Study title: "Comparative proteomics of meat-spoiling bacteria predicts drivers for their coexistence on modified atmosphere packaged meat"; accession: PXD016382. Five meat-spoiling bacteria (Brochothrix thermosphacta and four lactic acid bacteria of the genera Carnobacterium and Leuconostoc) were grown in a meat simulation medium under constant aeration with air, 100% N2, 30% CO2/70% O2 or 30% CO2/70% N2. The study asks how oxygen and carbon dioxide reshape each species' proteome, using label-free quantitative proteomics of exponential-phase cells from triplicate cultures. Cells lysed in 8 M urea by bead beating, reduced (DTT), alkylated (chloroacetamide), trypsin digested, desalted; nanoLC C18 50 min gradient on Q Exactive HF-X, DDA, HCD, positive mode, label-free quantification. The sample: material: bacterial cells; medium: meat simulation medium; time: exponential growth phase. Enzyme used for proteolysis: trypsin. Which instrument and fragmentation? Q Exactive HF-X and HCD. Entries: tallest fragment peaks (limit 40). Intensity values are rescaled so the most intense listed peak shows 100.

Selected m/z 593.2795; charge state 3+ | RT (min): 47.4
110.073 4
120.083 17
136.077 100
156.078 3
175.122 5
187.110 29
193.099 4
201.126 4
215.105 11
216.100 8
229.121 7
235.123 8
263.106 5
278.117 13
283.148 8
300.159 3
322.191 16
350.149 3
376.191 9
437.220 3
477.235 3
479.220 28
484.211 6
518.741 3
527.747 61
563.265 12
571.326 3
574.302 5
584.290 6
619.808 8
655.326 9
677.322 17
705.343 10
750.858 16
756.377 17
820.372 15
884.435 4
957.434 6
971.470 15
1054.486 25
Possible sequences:
  GGYFDLAPHDMGENVR, 99%
Modified residues: none | Molecular formula: C77H112N22O25S | Theoretical neutral mass: 1776.7890 Da | Share of listed intensity explained: 73% | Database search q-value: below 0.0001 | Precursor neutral mass: 1776.817 Da
Fragment assignments:
175.122  y1
574.302  y5
705.343  y6
820.372  y7
957.434  y8
479.220  y8(2+)
1054.486  y9
527.747  y9(2+)
563.265  y10(2+)
619.808  y11(2+)
677.322  y12(2+)
750.858  y13(2+)
278.117  b3
518.741  y9-18(2+)
201.126  DL-28 internal
229.121  DL internal
235.123  PH internal
263.106  FD internal
300.159  DLA internal
350.149  PHD internal
376.191  FDL internal
110.073  Imm-H
120.083  Imm-F
136.077  Imm-Y
Another precursor seems to contribute: DVSQTAFDFR/2 at m/z 593.29, with b2 215.105, y2 322.191, y3 437.220, y4 584.290, y5 655.326, y6 756.377, y7 884.435, y8 971.470